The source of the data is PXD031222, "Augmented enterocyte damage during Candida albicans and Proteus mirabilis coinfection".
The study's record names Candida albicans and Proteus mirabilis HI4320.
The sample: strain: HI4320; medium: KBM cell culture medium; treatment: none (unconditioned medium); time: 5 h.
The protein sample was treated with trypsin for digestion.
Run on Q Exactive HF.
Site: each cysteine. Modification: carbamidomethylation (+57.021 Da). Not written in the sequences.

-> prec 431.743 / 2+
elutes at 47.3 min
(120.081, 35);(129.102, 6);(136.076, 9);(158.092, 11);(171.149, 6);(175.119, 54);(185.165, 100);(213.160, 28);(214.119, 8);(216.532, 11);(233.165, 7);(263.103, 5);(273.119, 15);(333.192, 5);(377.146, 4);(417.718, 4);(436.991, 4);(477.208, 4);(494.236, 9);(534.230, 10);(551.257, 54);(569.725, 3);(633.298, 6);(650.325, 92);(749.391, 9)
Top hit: LVVGGFDR 0.99
Modifications: none; Elemental formula: C39H63N11O11; Calculated monoisotopic mass: 861.4709 Da; Matched intensity: 89%; Protein: Lysine--tRNA ligase (lysS, B4F0M6); Position in protein: 246-253; Precursor neutral mass: 861.471 Da; Residues the ladder does not order: G5-D7
Interpreted peaks:
imm. F: 120.081
y1-NH3: 158.092
y1: 175.119
a2: 185.165
b2: 213.160
int(VGG): 214.119
int(FD): 263.103
y2-NH3: 273.119
int(GGFD): 377.146
y4-NH3: 477.208
y4: 494.236
y5-NH3: 534.230
y5: 551.257
y6-NH3: 633.298
y6: 650.325
y7: 749.391